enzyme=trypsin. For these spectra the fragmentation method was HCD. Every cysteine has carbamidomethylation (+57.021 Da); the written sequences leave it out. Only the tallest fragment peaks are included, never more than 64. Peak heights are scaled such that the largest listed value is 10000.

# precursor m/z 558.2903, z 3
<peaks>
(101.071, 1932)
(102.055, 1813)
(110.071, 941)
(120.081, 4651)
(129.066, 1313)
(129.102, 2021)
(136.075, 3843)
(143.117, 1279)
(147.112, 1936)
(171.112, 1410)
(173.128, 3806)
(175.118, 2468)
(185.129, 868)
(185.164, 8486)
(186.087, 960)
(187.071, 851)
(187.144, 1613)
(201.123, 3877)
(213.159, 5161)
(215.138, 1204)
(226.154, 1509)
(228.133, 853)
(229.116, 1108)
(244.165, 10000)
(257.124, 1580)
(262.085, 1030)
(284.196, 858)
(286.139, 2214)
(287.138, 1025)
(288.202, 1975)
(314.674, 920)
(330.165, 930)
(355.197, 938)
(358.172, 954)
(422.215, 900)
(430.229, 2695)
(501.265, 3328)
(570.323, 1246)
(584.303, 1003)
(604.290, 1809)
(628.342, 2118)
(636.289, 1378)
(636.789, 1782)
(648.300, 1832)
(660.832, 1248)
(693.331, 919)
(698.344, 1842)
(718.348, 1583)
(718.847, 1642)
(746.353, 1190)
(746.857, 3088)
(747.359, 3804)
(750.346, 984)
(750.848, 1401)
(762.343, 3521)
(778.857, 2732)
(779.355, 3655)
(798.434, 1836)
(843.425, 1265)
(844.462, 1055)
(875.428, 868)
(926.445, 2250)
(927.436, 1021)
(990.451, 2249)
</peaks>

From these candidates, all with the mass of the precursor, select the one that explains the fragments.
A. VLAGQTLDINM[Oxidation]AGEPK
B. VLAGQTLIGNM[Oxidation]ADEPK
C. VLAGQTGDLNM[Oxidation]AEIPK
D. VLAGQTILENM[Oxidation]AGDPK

A, which is VLAGQTLDINM[Oxidation]AGEPK.

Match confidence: 0.99
Fragment ions: 101.07 -> Q immonium, 102.06 -> E immonium, 129.10 -> y1-H2O, 147.11 -> y1, 185.16 -> a2, 213.16 -> b2, 226.15 -> y2-H2O, 244.17 -> y2, 257.12 -> int(AGQ), 284.20 -> b3, 330.17 -> int(TLD), 355.20 -> y3-H2O, 358.17 -> int(AGQT), 430.23 -> y4, 501.27 -> y5, 570.32 -> b6, 584.30 -> y6-CH4SO, 648.30 -> y6, 698.34 -> y7-CH4SO, 762.34 -> y7, 798.43 -> b8, 875.43 -> y8, 990.45 -> y9